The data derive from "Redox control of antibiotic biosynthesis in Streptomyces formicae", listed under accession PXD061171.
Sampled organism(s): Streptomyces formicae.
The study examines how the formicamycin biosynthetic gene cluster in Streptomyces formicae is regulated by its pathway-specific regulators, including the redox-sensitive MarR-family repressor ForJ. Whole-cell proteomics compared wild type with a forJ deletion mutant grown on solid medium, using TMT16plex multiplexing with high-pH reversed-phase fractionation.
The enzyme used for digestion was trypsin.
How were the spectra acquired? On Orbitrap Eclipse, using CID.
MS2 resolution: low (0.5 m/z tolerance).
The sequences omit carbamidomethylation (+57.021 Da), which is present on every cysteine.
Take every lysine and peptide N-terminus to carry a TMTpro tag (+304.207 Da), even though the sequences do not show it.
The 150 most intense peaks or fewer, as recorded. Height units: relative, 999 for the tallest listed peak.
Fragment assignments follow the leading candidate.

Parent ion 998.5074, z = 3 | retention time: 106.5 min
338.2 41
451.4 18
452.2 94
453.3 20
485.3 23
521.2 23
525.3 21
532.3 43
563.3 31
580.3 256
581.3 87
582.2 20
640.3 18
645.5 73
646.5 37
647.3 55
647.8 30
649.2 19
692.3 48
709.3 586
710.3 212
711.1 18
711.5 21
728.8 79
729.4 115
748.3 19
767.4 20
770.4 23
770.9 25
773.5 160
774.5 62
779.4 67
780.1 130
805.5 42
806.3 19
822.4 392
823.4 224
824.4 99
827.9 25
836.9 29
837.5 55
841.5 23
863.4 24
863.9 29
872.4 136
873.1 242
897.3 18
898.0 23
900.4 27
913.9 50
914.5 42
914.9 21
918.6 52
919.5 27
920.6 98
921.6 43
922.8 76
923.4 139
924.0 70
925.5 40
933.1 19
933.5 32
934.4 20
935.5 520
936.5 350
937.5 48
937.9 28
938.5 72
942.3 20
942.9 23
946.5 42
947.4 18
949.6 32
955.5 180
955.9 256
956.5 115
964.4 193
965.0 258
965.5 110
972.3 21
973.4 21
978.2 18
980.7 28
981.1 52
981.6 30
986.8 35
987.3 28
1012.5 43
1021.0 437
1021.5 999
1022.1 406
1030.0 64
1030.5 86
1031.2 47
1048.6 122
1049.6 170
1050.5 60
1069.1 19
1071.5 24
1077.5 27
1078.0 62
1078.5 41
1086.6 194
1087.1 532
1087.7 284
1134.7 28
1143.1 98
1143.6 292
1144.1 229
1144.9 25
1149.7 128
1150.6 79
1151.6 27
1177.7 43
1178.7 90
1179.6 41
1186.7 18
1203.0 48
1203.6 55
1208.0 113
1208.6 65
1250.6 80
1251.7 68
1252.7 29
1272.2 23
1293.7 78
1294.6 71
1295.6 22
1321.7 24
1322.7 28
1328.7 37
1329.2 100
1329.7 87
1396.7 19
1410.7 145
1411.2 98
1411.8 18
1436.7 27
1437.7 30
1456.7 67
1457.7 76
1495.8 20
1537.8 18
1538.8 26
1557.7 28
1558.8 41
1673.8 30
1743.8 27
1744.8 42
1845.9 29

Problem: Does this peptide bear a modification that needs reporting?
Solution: Nope.

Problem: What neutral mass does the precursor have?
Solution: A neutral mass of 2992.500 Da follows from (m/z − 1.00728) × 3.

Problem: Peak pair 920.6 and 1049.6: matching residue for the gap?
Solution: The spacing of 129.0 matches glutamate (E), whose residue mass is 129.0.

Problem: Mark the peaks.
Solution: 709.3 y5, 935.5 y7, 1021.0 b15-H2O^2, 822.4 y6, 936.5 y7 13C, 1143.6 b17^2, 580.3 y4, 823.4 y6 13C, 710.3 y5 13C, 1086.6 b16^2, 1049.6 b6, 773.5 b4, 1410.7 b21^2, 923.4 b13^2, 872.4 b12^2, 1149.7 y9, 1048.6 y8, 1208.0 b18^2, 920.6 b5, 452.2 y3, 1178.7 b7, 581.3 y4 13C, 1030.5 b15^2 or y8-H2O, 1250.6 y10, 1293.7 b8, 1457.7 b9 13C, 645.5 b3, 1294.6 b8 13C, 1251.7 y10 13C, 1456.7 b9, 774.5 b4 13C, 1050.5 b6 13C, 692.3 y5-NH3, 921.6 b5 13C, 532.3 b2, 338.2 y2, 1179.6 b7 13C, 1328.7 b20^2, 646.5 b3 13C, 563.3 y4-NH3, 1437.7 y12 13C, 1557.7 b10, 1436.7 y12, 1743.8 b12, 1321.7 y11, 453.3 y3 13C, 1537.8 y13

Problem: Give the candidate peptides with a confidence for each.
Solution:
1. NILQFEEDYTDATTILLEQNYR (0.99)